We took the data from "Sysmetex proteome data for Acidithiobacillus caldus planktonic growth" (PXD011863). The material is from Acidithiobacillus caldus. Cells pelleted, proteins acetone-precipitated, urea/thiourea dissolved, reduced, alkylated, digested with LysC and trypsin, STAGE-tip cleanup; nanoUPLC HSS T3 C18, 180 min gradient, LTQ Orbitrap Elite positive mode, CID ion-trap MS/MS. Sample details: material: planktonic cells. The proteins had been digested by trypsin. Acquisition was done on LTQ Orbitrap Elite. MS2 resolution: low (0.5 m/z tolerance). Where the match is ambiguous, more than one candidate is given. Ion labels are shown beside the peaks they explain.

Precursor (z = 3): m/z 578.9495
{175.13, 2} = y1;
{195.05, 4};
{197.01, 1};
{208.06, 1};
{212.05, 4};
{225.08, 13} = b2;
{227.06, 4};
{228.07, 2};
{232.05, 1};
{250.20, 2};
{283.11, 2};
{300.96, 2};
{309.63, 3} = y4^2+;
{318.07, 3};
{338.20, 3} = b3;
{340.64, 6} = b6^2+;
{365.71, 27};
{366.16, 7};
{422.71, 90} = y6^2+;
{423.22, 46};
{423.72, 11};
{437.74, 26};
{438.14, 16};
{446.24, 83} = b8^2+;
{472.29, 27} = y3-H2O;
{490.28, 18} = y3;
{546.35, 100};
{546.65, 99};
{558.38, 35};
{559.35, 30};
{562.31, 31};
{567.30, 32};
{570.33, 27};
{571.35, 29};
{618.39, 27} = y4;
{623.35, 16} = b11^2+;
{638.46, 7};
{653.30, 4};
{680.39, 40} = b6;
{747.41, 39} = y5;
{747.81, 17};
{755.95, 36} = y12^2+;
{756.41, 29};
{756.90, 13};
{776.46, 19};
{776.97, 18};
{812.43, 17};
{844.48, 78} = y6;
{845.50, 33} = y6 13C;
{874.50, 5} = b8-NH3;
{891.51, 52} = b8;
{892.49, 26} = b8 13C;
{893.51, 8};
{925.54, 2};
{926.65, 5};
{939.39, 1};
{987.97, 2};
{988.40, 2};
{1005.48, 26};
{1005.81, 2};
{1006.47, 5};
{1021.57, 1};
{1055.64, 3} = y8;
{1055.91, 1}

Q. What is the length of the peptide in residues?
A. 14 residues in total.

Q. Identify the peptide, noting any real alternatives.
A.
  SHLRGEPNPEQWER, near certain, 99%

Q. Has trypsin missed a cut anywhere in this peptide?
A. It contains 1, located after R4.

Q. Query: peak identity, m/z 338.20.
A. m/z 338.20 is labelled b3, which refers to the first 3 residues (SHL), charge 1+.